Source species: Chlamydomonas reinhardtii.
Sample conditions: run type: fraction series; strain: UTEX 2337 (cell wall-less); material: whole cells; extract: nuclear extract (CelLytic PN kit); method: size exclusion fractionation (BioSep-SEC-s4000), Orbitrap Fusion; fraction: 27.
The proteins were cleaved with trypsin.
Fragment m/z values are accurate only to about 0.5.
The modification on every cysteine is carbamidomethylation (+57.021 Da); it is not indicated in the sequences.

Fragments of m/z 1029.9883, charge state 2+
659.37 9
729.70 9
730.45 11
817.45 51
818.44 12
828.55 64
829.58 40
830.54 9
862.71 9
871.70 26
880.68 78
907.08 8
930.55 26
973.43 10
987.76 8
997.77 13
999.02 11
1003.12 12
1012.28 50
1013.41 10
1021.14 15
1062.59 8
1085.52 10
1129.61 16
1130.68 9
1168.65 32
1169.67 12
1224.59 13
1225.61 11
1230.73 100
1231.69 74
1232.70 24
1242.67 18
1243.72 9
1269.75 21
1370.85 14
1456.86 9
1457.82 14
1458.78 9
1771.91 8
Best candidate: (ac)-AADGGSTSTTHTLSANQELR (high, 99%)
Modifications: acetylation on the N-terminus | Calculated mass: 2057.9614 Da | Explained intensity: 48% | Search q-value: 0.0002 | Species: Chlamydomonas reinhardtii
Identified fragments: [(659.37, "y5"), (730.45, "y6"), (817.45, "y7"), (930.55, "y8"), (1168.65, "y10"), (1269.75, "y11"), (1370.85, "y12"), (1457.82, "y13"), (729.70, "y13++"), (880.68, "y17++"), (1129.61, "b12"), (1242.67, "b13"), (1771.91, "b18"), (871.70, "y17-H2O++"), (1224.59, "b13-H2O"), (1021.14, "prec-H2O++"), (818.44, "y7 M+1"), (1130.68, "b12 M+1"), (1169.67, "y10 M+1"), (1225.61, "b13-H2O M+1"), (1243.72, "b13 M+1"), (1458.78, "y13 M+1")]